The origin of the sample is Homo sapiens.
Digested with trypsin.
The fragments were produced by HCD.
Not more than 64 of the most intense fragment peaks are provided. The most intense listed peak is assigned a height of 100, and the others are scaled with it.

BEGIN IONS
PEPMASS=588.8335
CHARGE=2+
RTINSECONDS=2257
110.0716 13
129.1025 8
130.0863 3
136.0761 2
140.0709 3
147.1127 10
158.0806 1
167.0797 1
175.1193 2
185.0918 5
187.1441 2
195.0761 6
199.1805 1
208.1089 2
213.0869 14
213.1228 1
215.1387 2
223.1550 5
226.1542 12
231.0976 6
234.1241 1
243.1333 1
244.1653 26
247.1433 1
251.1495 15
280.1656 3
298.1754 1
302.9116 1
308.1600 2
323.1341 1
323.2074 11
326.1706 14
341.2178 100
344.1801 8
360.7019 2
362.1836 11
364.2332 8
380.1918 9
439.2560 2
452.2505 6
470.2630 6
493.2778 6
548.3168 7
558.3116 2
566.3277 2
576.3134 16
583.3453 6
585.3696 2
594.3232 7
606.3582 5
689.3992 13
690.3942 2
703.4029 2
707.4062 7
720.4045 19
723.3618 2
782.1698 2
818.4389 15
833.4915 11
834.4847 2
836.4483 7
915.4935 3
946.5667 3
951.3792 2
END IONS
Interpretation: ETLLHLEPPK
Match confidence: 0.99
Elemental formula: C54H89N13O16 | Calculated monoisotopic mass: 1175.6550 Da | Matched intensity: 87% | From protein: HLA class I histocompatibility antigen, alpha chain E (HLA-E, P13747) | Observed mass: 1175.652 Da
Peak labels: 110.0716 -> Imm-H | 129.1025 -> y1-H2O | 130.0863 -> y1-NH3 | 147.1127 -> y1 | 187.1441 -> internal TL-CO | 213.0869 -> b2-H2O | 215.1387 -> internal TL | 223.1550 -> internal LH-CO | 226.1542 -> y2-H2O | 231.0976 -> b2 | 243.1333 -> internal LE | 244.1653 -> y2 | 251.1495 -> internal LH | 323.2074 -> y3-H2O | 326.1706 -> b3-H2O | 341.2178 -> y3 | 344.1801 -> b3 | 360.7019 -> y6^2+ | 362.1836 -> internal HLE-H2O | 364.2332 -> internal LLH | 380.1918 -> internal HLE | 439.2560 -> b4-H2O | 452.2505 -> y4-H2O | 470.2630 -> y4 | 493.2778 -> internal LHLE | 566.3277 -> a5 | 576.3134 -> b5-H2O | 583.3453 -> y5 | 594.3232 -> b5 | 689.3992 -> b6-H2O | 707.4062 -> b6 | 720.4045 -> y6 | 818.4389 -> b7-H2O | 833.4915 -> y7 | 836.4483 -> b7 | 915.4935 -> b8-H2O | 946.5667 -> y8